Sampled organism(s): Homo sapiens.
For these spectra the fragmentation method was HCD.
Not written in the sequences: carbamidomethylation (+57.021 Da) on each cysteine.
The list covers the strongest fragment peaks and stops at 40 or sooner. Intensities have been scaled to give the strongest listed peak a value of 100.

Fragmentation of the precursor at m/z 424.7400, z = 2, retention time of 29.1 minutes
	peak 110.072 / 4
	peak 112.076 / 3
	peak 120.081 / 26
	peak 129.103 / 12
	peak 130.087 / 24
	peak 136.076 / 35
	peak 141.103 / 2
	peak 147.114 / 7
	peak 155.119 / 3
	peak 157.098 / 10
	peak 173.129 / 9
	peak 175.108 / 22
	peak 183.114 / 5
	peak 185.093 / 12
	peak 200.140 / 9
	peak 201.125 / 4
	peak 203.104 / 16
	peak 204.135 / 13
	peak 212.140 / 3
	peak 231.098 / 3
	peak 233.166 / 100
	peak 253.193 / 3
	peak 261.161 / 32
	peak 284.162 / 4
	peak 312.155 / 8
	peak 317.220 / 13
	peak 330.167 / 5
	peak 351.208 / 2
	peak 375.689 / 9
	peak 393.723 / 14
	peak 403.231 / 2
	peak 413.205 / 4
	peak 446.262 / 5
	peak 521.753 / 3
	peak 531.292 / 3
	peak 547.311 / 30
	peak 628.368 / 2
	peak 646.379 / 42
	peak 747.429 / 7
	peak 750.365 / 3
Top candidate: TTVTEIGK
Estimated probability: 0.90
Formula: C36H65N9O14 | Precursor mass error: +0.4 ppm | Matched intensity: 43% | Protein match: Coatomer subunit alpha (COPA, P53621) | Residues: 1204-1211 | Organism: Homo sapiens | Stretches of unproven order: none
Ion assignments:
ion	m/z
y1-H2O	129.10
y1-NH3	130.09
y1	147.11
a2	175.11
b2-H2O	185.09
b2	203.10
y2	204.14
b3-H2O	284.16
int VTE-H2O	312.16
y3	317.22
int VTE	330.17
y4	446.26
y5	547.31
y6-H2O	628.37
y6	646.38
y7	747.43